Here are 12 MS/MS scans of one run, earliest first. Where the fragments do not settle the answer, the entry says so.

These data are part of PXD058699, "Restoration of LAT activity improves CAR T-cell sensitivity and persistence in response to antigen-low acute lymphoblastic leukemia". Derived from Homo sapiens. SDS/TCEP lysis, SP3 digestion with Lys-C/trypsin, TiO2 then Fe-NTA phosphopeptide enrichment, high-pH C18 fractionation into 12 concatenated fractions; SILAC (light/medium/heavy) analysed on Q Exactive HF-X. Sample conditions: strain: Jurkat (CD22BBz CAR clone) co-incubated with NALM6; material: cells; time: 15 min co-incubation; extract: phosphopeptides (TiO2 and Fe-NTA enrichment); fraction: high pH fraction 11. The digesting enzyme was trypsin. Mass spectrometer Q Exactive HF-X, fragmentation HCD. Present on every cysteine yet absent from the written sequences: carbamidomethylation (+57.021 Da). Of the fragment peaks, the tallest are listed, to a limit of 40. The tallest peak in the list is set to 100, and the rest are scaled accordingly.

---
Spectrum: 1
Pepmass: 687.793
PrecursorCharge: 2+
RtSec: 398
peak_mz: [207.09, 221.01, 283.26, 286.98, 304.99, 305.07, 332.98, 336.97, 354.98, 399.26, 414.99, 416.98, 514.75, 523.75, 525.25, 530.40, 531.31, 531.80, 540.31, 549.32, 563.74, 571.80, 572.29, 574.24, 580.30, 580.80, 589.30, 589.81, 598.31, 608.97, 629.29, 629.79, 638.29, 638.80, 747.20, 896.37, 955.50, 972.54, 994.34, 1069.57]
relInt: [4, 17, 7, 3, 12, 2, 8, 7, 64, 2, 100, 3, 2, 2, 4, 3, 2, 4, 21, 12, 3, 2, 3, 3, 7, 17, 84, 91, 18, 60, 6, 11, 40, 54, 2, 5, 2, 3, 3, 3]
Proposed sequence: HS[+79.9663]S[+79.9663]EEDK[+4.0251]DK[+4.0251]K[+4.0251]
Confidence in the match: medium
Peak annotations:
- 283.26: y(2)+
- 530.40: y(4)+
- 305.07: b(2)+
- 972.54: y(8)-H3PO4+
- 207.09: b(2)-H3PO4+
- 747.20: b(6)-H3PO4+
- 994.34: b(8)-H3PO4+
- 563.74: b(9)-H3PO4++
- 638.80: prec-H3PO4++

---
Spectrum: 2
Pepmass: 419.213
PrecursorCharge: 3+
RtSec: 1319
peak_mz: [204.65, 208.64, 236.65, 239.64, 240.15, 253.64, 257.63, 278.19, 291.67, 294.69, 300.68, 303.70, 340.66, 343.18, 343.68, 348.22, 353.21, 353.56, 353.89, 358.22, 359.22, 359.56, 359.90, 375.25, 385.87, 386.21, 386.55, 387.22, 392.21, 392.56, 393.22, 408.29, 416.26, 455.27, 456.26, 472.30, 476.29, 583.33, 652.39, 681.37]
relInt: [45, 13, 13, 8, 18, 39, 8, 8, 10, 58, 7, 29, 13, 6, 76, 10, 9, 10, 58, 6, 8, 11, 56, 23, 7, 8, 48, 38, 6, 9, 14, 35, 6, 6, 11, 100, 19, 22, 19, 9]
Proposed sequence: R[+6.0201]R[+6.0201]T[+79.9663]PT[+79.9663]PPPR[+6.0201]
Confidence in the match: high
Modified residues: a heavy SILAC label on R1, a heavy SILAC label on R2, phosphorylation on T3, phosphorylation on T5 and a heavy SILAC label on R9 | Calculated mass: 1254.6134 Da | Explained intensity: 47% | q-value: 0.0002 | From protein: Serine/arginine repetitive matrix protein 1 (SRRM1, Q8IYB3) | Residues whose order the peaks leave open: R1-T3, P4-T5, P8-R9
Peak annotations:
- 278.19: y(2)+
- 375.25: y(3)+
- 472.30: y(4)+
- 236.65: y(4)++
- 253.64: b(3)++
- 358.22: y(3)-NH3+
- 455.27: y(4)-NH3+
- 652.39: y(6)-H3PO4+
- 408.29: b(3)-H3PO4+
- 204.65: b(3)-H3PO4++
- 343.68: b(5)-H3PO4++
- 392.21: b(6)-H3PO4++
- 386.55: prec-H3PO4+++

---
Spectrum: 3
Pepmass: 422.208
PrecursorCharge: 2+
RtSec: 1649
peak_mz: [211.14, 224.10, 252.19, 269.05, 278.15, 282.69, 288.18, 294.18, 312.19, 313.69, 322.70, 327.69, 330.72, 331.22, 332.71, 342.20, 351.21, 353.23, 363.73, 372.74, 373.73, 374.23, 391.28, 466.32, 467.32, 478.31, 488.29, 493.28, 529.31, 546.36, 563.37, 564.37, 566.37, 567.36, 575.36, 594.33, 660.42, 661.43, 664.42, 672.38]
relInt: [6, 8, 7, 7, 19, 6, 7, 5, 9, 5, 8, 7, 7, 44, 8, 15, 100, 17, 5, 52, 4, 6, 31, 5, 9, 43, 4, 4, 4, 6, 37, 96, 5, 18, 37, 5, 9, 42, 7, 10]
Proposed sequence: TS[+79.9663]PSPIR[+6.0201]
Confidence in the match: fairly high
Modified residues: phosphorylation on S2 and a heavy SILAC label on R7 | Calculated mass: 842.3995 Da | Explained intensity: 18% | From protein: Histone acetyltransferase KAT6B (KAT6B, Q8WYB5) | Residues whose order the peaks leave open: T1-S2, P5-R7
Peak annotations:
- 391.28: y(3)+
- 478.31: y(4)+
- 575.36: y(5)+
- 288.18: y(5)++
- 269.05: b(2)+
- 322.70: y(6)-H3PO4++

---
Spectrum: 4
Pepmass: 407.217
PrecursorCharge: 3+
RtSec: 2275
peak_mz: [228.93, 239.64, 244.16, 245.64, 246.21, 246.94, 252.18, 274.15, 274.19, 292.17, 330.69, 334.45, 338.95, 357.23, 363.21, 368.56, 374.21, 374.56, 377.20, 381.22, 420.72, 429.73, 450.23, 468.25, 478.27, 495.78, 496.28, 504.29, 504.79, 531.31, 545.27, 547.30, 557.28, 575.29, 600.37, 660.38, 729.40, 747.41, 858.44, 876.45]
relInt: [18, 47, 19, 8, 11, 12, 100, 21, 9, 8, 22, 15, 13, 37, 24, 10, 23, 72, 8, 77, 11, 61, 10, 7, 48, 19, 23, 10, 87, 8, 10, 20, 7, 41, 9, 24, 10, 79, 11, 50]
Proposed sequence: LK[+4.0251]ESIS[+79.9663]PEAR[+6.0201]
Confidence in the match: high
Modified residues: a SILAC label on K2, phosphorylation on S6 and a heavy SILAC label on R10 | Calculated mass: 1218.6255 Da | Explained intensity: 64% | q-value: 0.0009 | From protein: Protein FAM217B (FAM217B, Q9NTX9) | Residues whose order the peaks leave open: L1-K2, E3-S6, A9-R10
Peak annotations:
- 252.18: y(2)+
- 381.22: y(3)+
- 478.27: y(4)+
- 239.64: y(4)++
- 246.21: b(2)+
- 363.21: y(3)-H2O+
- 547.30: y(5)-H3PO4+
- 274.15: y(5)-H3PO4++
- 660.38: y(6)-H3PO4+
- 330.69: y(6)-H3PO4++
- 747.41: y(7)-H3PO4+
- 374.21: y(7)-H3PO4++
- 876.45: y(8)-H3PO4+
- 504.79: y(9)-H3PO4++
- 374.56: prec-H3PO4+++

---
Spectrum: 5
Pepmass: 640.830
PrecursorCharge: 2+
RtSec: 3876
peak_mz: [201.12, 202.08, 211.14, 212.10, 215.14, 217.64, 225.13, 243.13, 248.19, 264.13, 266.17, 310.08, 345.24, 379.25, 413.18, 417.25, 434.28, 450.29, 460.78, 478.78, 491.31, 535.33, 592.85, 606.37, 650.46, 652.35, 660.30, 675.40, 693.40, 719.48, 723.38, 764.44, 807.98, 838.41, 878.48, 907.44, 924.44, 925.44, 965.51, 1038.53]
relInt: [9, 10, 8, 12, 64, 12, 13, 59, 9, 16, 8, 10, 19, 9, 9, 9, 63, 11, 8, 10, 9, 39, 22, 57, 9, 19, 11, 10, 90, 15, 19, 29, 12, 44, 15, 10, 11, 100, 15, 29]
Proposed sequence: EILSR[+6.0201]GS[+79.9663]TEAK[+4.0251]
Confidence in the match: very low
Competing matches: EILSR[+6.0201]GST[+79.9663]EAK[+4.0251] (very low)
Peak annotations, taking the likeliest candidate:
- 838.41: y(7)+
- 925.44: y(8)+
- 1038.53: y(9)+
- 243.13: b(2)+
- 907.44: y(8)-H2O+
- 225.13: b(2)-H2O+
- 215.14: a(2)+

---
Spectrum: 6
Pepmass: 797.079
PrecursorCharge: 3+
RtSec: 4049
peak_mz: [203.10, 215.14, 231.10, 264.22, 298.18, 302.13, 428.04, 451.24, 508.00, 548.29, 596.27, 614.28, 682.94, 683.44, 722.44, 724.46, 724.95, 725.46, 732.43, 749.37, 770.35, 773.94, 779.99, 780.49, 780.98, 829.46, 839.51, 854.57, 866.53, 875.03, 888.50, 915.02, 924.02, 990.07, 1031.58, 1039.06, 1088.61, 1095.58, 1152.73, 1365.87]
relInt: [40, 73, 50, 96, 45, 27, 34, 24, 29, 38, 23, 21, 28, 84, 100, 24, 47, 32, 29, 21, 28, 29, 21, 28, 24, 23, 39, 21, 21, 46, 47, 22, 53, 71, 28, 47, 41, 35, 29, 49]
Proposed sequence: LTTEATQT[+79.9663]PVS[+79.9663]NK[+4.0251]K[+4.0251]PVFDLK[+4.0251]
Confidence in the match: fairly high
Modified residues: phosphorylation on T8, phosphorylation on S11, a SILAC label on K13, a SILAC label on K14 and a SILAC label on K20 | Calculated mass: 2388.2132 Da | Explained intensity: 50% | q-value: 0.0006 | From protein: Nucleolar and spindle-associated protein 1 (NUSAP1, Q9BXS6) | Residues whose order the peaks leave open: L1-T2, T3-T8, P9-K13, P15-D18, L19-K20
Peak annotations:
- 264.22: y(2)+
- 722.44: y(6)+
- 854.57: y(7)+
- 732.43: y(12)++
- 215.14: b(2)+
- 1365.87: y(12)-H3PO4+
- 683.44: y(12)-H3PO4++
- 773.94: y(13)-H3PO4++
- 888.50: y(15)-H3PO4++
- 924.02: y(16)-H3PO4++
- 1039.06: y(18)-H3PO4++
- 298.18: b(3)-H2O+
- 203.10: internal TT
- 231.10: internal TE
- 302.13: internal TEA

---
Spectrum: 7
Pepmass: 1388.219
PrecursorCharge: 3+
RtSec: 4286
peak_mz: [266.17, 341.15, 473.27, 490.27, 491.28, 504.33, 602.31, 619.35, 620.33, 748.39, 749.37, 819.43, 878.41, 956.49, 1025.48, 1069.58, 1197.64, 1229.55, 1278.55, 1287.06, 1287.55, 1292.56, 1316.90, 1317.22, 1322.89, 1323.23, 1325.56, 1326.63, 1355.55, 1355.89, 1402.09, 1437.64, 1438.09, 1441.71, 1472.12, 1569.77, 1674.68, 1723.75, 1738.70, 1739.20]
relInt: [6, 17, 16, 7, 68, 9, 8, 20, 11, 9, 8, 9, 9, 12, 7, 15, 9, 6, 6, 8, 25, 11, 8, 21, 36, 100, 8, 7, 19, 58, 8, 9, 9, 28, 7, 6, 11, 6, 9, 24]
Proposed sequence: LLR[+6.0201]DDEAHLQEDQGEEECFHDCS[+79.9663]AS[+79.9663]FEEEPGADK[+4.0251]
Confidence in the match: high
Modified residues: a heavy SILAC label on R3, phosphorylation on S23, phosphorylation on S25 and a SILAC label on K34 | Calculated mass: 4161.6164 Da | Explained intensity: 53% | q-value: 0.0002 | From protein: Tetratricopeptide repeat protein 1 (TTC1, Q99614) | Residues whose order the peaks leave open: L1-D4, E11-D12, G14-H20, C22-S25, P30-A32, D33-K34
Peak annotations:
- 266.17: y(2)+
- 491.28: y(5)+
- 620.33: y(6)+
- 878.41: y(8)+
- 1025.48: y(9)+
- 504.33: b(4)+
- 619.35: b(5)+
- 748.39: b(6)+
- 819.43: b(7)+
- 956.49: b(8)+
- 1069.58: b(9)+
- 1197.64: b(10)+
- 1441.71: b(12)+
- 1569.77: b(13)+
- 1229.55: b(20)++
- 1287.06: b(21)++
- 473.27: y(5)-H2O+
- 602.31: y(6)-H2O+
- 1278.55: b(21)-NH3++
- 1355.55: prec-H3PO4+++
- 341.15: internal PGAD
- 1355.89: prec-H3PO4+++ M+1

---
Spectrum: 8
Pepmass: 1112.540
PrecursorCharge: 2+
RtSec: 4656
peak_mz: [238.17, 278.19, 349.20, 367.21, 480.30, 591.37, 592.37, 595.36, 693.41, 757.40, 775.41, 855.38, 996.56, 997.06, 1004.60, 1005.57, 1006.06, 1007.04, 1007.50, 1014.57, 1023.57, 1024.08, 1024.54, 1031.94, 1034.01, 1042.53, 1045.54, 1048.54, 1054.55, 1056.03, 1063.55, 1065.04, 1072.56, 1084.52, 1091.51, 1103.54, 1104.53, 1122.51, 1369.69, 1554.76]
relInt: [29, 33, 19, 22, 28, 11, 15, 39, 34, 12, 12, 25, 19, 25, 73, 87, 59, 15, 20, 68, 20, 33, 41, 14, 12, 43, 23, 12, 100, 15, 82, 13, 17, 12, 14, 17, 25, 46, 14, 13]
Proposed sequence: LPNNS[+79.9663]SR[+6.0201]PST[+79.9663]PTINVLESK[+4.0251]
Confidence in the match: low
Competing matches: LPNNSS[+79.9663]R[+6.0201]PST[+79.9663]PTINVLESK[+4.0251] (very low); LPNNS[+79.9663]SR[+6.0201]PS[+79.9663]TPTINVLESK[+4.0251] (very low); LPNNSS[+79.9663]R[+6.0201]PS[+79.9663]TPTINVLESK[+4.0251] (very low)
From protein: Histone-lysine N-methyltransferase EZH2 (EZH2, Q15910)
Peak annotations, taking the likeliest candidate:
- 238.17: y(2)+
- 367.21: y(3)+
- 480.30: y(4)+
- 693.41: y(6)+
- 1004.60: y(9)+
- 1369.69: y(12)+
- 855.38: b(7)+
- 349.20: y(3)-H2O+
- 757.40: b(7)-H3PO4+
- 1122.51: b(10)-H3PO4+
- 1063.55: prec-H3PO4++
- 1103.54: prec-H2O++

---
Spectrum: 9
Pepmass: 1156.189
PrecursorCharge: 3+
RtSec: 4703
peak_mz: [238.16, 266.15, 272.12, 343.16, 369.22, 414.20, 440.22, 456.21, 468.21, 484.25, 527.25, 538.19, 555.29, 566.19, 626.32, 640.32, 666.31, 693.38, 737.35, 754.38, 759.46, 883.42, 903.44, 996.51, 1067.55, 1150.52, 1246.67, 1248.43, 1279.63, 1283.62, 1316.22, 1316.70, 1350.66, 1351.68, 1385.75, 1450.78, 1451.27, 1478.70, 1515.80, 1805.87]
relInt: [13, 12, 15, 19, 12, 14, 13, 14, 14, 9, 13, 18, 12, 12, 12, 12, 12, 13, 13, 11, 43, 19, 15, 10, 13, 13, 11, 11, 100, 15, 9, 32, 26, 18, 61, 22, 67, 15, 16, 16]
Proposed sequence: AAEAAPPT[+79.9663]QEAQGETEPTEQAPDALEQAADTSR[+6.0201]
Confidence in the match: low
Competing matches: AAEAAPPTQEAQGET[+79.9663]EPTEQAPDALEQAADTSR[+6.0201] (very low)
From protein: Cell cycle and apoptosis regulator protein 2 (CCAR2, Q8N163)
Peak annotations, taking the likeliest candidate:
- 369.22: y(3)+
- 484.25: y(4)+
- 555.29: y(5)+
- 626.32: y(6)+
- 754.38: y(7)+
- 883.42: y(8)+
- 996.51: y(9)+
- 1067.55: y(10)+
- 1279.63: y(12)+
- 640.32: y(12)++
- 1350.66: y(13)+
- 1478.70: y(14)+
- 1805.87: y(17)+
- 903.44: y(17)++
- 272.12: b(3)+
- 343.16: b(4)+
- 414.20: b(5)+
- 737.35: y(7)-NH3+
- 1150.52: prec-NH3+++
- 266.15: internal APP
- 456.21: internal PTEQ
- 527.25: internal PTEQA

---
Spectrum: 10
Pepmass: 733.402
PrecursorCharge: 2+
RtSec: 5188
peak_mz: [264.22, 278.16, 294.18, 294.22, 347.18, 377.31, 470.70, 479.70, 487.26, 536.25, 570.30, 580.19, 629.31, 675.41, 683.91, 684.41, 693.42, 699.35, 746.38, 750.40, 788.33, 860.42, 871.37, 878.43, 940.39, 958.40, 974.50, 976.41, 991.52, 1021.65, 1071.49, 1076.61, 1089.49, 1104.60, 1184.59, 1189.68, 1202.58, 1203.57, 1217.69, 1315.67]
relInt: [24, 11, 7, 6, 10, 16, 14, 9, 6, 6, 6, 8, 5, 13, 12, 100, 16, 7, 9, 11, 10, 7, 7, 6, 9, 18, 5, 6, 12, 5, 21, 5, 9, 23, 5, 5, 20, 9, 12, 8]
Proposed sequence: R[+6.0201]DS[+79.9663]TEITSILLK[+4.0251]
Confidence in the match: high
Modified residues: a heavy SILAC label on R1, phosphorylation on S3 and a SILAC label on K12 | Calculated mass: 1464.7834 Da | Explained intensity: 67% | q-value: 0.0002 | From protein: E3 ubiquitin-protein ligase HACE1 (HACE1, Q8IYU2) | Residues whose order the peaks leave open: R1-D2, T4-I6, T7-S8
Peak annotations:
- 264.22: y(2)+
- 377.31: y(3)+
- 1021.65: y(9)+
- 278.16: b(2)+
- 788.33: b(6)+
- 976.41: b(8)+
- 1089.49: b(9)+
- 1202.58: b(10)+
- 1315.67: b(11)+
- 347.18: b(3)-H3PO4+
- 871.37: b(7)-H2O+
- 878.43: b(8)-H3PO4+
- 958.40: b(8)-H2O+
- 479.70: b(8)-H2O++
- 991.52: b(9)-H3PO4+
- 1071.49: b(9)-H2O+
- 536.25: b(9)-H2O++
- 1104.60: b(10)-H3PO4+
- 1217.69: b(11)-H3PO4+
- 684.41: prec-H3PO4++

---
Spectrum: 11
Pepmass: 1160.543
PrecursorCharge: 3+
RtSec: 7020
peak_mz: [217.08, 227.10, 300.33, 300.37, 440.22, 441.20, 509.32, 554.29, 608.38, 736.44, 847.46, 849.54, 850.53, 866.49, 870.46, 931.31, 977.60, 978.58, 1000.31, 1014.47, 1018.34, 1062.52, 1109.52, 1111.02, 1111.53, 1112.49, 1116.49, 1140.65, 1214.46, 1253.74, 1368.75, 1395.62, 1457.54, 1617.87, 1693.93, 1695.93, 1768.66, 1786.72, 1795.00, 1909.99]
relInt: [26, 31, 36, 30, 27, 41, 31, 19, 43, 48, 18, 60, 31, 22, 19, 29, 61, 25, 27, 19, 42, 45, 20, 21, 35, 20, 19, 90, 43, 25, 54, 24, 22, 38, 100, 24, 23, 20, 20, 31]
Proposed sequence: K[+4.0251]GS[+79.9663]DDDGGDSPVQDIDTPEVDLYQLQVNTLR[+6.0201]
Confidence in the match: fairly high
Competing matches: K[+4.0251]GSDDDGGDS[+79.9663]PVQDIDTPEVDLYQLQVNTLR[+6.0201] (very low)
Modified residues: a SILAC label on K1, phosphorylation on S3 and a heavy SILAC label on R31 | Calculated mass: 3478.6022 Da | Explained intensity: 70% | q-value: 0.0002 | From protein: Histone deacetylase complex subunit SAP30 (SAP30, O75446) | Residues whose order the peaks leave open: K1-D9, P11-V12, Q13-D14, P18-V20, N28-R31
Peak annotations, taking the likeliest candidate:
- 509.32: y(4)+
- 608.38: y(5)+
- 736.44: y(6)+
- 849.54: y(7)+
- 977.60: y(8)+
- 1140.65: y(9)+
- 1253.74: y(10)+
- 1368.75: y(11)+
- 1693.93: y(14)+
- 847.46: y(14)++
- 1795.00: y(15)+
- 1909.99: y(16)+
- 931.31: b(9)+
- 1018.34: b(10)+
- 1214.46: b(12)+
- 1457.54: b(14)+
- 1786.72: b(17)+
- 1000.31: b(10)-H2O+
- 1116.49: b(12)-H3PO4+
- 1768.66: b(17)-H2O+
- 217.08: internal DT
- 227.10: internal PE
- 440.22: internal PVQD
- 441.20: internal PEVD
- 554.29: internal PEVDL

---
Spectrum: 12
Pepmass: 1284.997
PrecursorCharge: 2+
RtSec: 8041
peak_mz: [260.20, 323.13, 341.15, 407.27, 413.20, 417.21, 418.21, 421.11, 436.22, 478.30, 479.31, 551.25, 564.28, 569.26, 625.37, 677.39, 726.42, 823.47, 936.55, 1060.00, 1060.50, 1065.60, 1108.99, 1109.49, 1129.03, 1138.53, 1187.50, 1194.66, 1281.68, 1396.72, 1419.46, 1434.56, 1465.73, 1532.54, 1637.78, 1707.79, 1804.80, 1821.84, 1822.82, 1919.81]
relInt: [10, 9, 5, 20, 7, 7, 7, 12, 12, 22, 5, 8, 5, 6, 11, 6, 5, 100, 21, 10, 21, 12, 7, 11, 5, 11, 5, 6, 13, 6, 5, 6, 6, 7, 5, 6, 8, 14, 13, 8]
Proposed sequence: SS[+79.9663]PSLDS[+79.9663]GDS[+79.9663]DSEELPTFAFLK
Confidence in the match: fairly high
Modified residues: phosphorylation on S2, phosphorylation on S7 and phosphorylation on S10 | Calculated mass: 2567.9635 Da | Explained intensity: 63% | From protein: Structure-specific endonuclease subunit EME1 (EME1, Q96AY2) | Residues whose order the peaks leave open: S1-D11, S12-E13, L21-K22
Peak annotations:
- 260.20: y(2)+
- 407.27: y(3)+
- 478.30: y(4)+
- 625.37: y(5)+
- 726.42: y(6)+
- 823.47: y(7)+
- 936.55: y(8)+
- 1065.60: y(9)+
- 1281.68: y(11)+
- 1465.73: y(13)-H3PO4+
- 1637.78: y(15)-H3PO4+
- 1919.81: y(17)-H3PO4+
- 1108.99: y(20)-H3PO4++
- 341.15: b(4)-H3PO4+
- 421.11: b(4)-H2O+
- 569.26: b(6)-H3PO4+
- 413.20: internal PSLD
- 417.21: internal PTFA
- 564.28: internal PTFAF
- 1109.49: y(20)-H3PO4++ M+1